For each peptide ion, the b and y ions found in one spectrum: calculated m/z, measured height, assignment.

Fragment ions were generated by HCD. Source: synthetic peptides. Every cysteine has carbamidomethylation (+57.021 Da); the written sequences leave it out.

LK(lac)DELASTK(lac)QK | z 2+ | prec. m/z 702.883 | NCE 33
147.113 6.2 [y1]
275.171 7.8 [y2]
314.207 33.0 [b2]
429.234 22.6 [b3]
475.287 18.1 [y3]
558.277 14.4 [b4]
576.335 14.7 [y4]
646.341 4.5 [y10++]
663.367 38.0 [y5]
671.361 2.1 [b5]
734.404 54.3 [y6]
742.398 2.0 [b6]
847.488 29.2 [y7]
976.531 23.8 [y8]
1091.558 100.0 [y9]
1291.674 8.3 [y10]

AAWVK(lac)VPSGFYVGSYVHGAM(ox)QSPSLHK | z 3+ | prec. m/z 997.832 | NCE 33
143.081 4.0 [b2]
147.113 8.4 [y1]
284.172 25.3 [y2]
329.161 63.4 [b3]
428.229 33.0 [b4]
581.341 20.4 [y5]
628.345 33.3 [b5]
668.373 11.4 [y6]
727.414 9.5 [b6]
857.422 4.2 [y16++]
938.954 9.1 [y17++]
1014.504 5.2 [y9]
1040.999 7.2 [y19++]
1071.525 19.9 [y10]
1084.515 6.5 [y20++]
1133.042 100.0 [y21++]
1182.576 18.4 [y22++]
1208.584 34.8 [y11]
1307.652 9.6 [y12]
1470.716 7.9 [y13]
1614.769 13.9 [y15]
1713.838 9.0 [y16]

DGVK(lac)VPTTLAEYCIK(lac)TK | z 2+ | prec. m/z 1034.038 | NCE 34
147.113 35.9 [y1]
248.160 11.0 [y2]
272.124 49.3 [b3]
472.240 100.0 [b4]
561.361 25.3 [y4]

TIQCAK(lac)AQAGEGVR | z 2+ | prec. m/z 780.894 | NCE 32
175.119 100.0 [y1]
215.139 53.1 [b2]
331.209 34.0 [y3]
343.198 23.0 [b3]
460.251 17.5 [y4]
517.273 53.9 [y5]
522.761 3.3 [b9++]
588.310 48.9 [y6]
609.798 15.8 [y11++]
693.838 32.6 [b13++]
716.369 92.0 [y7]
774.381 43.4 [b6]
787.406 88.4 [y8]
845.419 36.9 [b7]
987.522 90.8 [y9]
1058.559 72.5 [y10]
1101.536 4.2 [b10]
1386.668 10.5 [b13]

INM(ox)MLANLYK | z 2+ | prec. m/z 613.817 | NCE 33
147.113 62.9 [y1]
228.134 57.4 [b2]
310.176 67.2 [y2]
375.170 36.1 [b3]
423.260 23.0 [y3]
500.254 10.0 [y8++]
506.210 6.7 [b4]
537.303 31.9 [y4]
608.340 80.7 [y5]
690.331 8.3 [b6]
721.424 100.0 [y6]
852.465 94.0 [y7]
999.500 31.8 [y8]
1113.543 22.8 [y9]